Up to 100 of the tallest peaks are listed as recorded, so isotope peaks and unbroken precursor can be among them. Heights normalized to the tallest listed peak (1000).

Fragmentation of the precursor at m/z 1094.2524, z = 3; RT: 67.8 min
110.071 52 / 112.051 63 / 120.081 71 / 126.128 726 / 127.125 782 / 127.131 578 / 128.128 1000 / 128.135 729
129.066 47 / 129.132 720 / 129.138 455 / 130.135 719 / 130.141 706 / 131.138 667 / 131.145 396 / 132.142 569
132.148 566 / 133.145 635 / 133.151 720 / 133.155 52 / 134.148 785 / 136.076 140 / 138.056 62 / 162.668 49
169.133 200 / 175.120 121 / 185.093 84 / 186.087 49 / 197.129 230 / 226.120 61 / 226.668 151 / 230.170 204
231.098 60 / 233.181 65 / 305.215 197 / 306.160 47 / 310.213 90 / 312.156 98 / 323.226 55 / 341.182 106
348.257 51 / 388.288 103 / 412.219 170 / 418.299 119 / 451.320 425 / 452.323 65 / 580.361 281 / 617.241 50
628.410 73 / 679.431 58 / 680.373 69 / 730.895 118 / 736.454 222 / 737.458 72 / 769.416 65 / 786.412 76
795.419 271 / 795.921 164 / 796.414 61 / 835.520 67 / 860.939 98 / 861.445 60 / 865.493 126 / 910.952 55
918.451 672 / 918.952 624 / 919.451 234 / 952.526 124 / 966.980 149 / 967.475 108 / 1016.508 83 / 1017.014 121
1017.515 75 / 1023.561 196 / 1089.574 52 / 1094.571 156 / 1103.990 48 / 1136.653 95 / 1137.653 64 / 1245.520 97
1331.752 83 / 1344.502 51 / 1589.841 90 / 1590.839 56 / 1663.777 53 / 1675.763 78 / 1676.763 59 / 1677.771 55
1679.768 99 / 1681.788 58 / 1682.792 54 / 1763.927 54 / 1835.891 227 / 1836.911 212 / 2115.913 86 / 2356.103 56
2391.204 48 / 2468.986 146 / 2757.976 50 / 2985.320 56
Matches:
* (tmtpro)-ARIPFYGSYTEMDPVIIASEGVEK(tmtpro)	near certain, 99%
PTMs: a TMTpro tag on the N-terminus and a TMTpro tag on K24; Formula: C137[13C]14H236N30[15N]4O44S; Share of listed intensity explained: 83%; Bonds covered: 16 of 23
Assigned peaks: immonium F 120.081 | reporter 126.128 | reporter 127.125 | reporter 127.131 | reporter 128.128 | reporter 128.135 | reporter 129.132 | reporter 129.138 | reporter 130.135 | reporter 130.141 | reporter 131.138 | reporter 131.145 | reporter 132.142 | reporter 132.148 | reporter 133.145 | reporter 133.151 | reporter 133.155 | reporter 134.148 | immonium Y 136.076 | internal PV-CO 169.133 | internal PV 197.129 | internal TE 231.098 | cleaved tag 305.215 | internal PVI 310.213 | internal DPV 312.156 | b3++ 323.226 | a1 348.257 | y1 451.320 | y1 isotope 452.323 | y2 580.361 | b3-NH3 628.410 | y3 679.431 | b9++ 680.373 | b10++ 730.895 | y4 736.454 | y4 isotope 737.458 | b11-H2O++ 786.412 | b11++ 795.419 | b11++ isotope 795.921 | b12++ 860.939 | b12++ isotope 861.445 | y5 865.493 | b13++ 918.451 | b13++ isotope 918.952 | b13++ 2nd isotope 919.451 | y6 952.526 | b14++ 966.980 | b14++ isotope 967.475 | b15++ 1016.508 | b15++ isotope 1017.014 | b15++ 2nd isotope 1017.515 | y7 1023.561 | y8 1136.653 | y8 isotope 1137.653 | b11 1589.841 | b11 isotope 1590.839 | b13 1835.891

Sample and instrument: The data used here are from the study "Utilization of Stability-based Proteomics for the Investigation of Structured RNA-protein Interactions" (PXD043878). The sample originates from Homo sapiens. Recorded for this sample: strain: LNCaP; material: nuclear lysate. Protein cleavage by trypsin. Instrument: Orbitrap Exploris 480 (fragmentation by HCD).